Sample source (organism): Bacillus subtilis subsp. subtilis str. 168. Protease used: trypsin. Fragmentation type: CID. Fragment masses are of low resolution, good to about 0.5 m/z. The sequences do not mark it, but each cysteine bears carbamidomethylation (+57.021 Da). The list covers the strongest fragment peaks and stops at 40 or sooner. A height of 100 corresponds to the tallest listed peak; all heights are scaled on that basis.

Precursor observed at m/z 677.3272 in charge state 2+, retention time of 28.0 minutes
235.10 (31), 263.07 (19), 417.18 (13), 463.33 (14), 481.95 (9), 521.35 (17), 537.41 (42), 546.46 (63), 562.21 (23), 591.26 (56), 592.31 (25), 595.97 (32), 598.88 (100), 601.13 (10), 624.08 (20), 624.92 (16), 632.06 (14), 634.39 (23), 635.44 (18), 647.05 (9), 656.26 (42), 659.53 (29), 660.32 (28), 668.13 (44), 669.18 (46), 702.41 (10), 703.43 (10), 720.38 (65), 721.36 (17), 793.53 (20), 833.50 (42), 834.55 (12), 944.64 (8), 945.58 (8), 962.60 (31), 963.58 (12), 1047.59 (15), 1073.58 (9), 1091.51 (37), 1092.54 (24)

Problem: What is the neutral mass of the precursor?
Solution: 1352.640 Da, from (m/z − 1.00728) × 2.

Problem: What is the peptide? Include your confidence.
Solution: YVEEIEQRCK (very strong)

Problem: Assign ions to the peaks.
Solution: 235.10 [a2] | 263.07 [b2] | 417.18 [y6(2+)] | 463.33 [y3] | 481.95 [y7(2+)] | 521.35 [b4] | 546.46 [y8(2+)] | 591.26 [y4] | 592.31 [y4 isotope] | 595.97 [y9(2+)] | 634.39 [b5] | 668.13 [prec-H2O(2+)] | 669.18 [prec-NH3(2+)] | 702.41 [y5-H2O] | 703.43 [y5-NH3] | 720.38 [y5] | 721.36 [y5 isotope] | 833.50 [y6] | 834.55 [y6 isotope] | 962.60 [y7] | 963.58 [y7 isotope] | 1047.59 [b8] | 1073.58 [y8-H2O] | 1091.51 [y8] | 1092.54 [y8 isotope]

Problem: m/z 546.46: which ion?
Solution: Ion y8(2+) is the peak at m/z 546.46: the last 8 residues (EEIEQRCK), charge 2+.

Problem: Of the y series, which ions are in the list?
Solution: y3, y4, y5, y6, y7, y8 and y9.

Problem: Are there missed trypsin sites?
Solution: The sequence shows 1: after R8.